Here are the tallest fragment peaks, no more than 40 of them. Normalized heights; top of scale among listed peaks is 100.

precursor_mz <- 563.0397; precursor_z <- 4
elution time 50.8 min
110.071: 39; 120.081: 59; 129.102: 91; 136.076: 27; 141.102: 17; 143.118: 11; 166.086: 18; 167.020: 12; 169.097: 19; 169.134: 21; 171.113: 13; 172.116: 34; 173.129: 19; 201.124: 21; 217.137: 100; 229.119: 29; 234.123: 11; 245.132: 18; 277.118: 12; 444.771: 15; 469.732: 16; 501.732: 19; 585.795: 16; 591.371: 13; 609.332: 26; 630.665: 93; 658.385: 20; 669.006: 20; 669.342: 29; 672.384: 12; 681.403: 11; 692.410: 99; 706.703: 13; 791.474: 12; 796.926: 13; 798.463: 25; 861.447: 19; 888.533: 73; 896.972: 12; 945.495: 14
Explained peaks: 217.137 = a_2+, 692.410 = y_6+, 630.665 = y_17+++, 888.533 = y_8+, 120.081 = imm. F, 229.119 = internal LD, 669.342 = y_18+++ 13C, 201.124 = internal VT, 669.006 = y_18+++, 173.129 = internal VT-CO, 861.447 = y_15++, 169.097 = internal PA, 245.132 = b_2+, 166.086 = y_1+, 141.102 = internal PA-CO, 444.771 = y_8++, 945.495 = y_17++, 706.703 = y_19+++, 796.926 = y_14++, 791.474 = y_7+, 896.972 = y_16++
ID: MLDPAEKDEKGM[Oxidation]PVTARVVF
P(correct): 0.99
PTMs: oxidation on M12
Elemental formula: C98H161N25O31S2
Share of listed intensity explained: 62%
Backbone bonds with an ion: 10 of 19
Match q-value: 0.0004
From protein: Peroxiredoxin-6 (PRDX6, P30041)
Species: Homo sapiens
Order not fixed by the main ion series: K7-M12, T15-V19

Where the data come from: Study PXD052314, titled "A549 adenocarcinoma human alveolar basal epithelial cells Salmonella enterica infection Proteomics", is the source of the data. The study's record names Escherichia coli and Homo sapiens. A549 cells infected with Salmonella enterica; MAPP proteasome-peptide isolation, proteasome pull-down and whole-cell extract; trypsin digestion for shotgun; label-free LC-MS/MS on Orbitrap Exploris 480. No protease was added before measurement. For these measurements the instrument was Orbitrap Exploris 480 and fragmentation was done by HCD.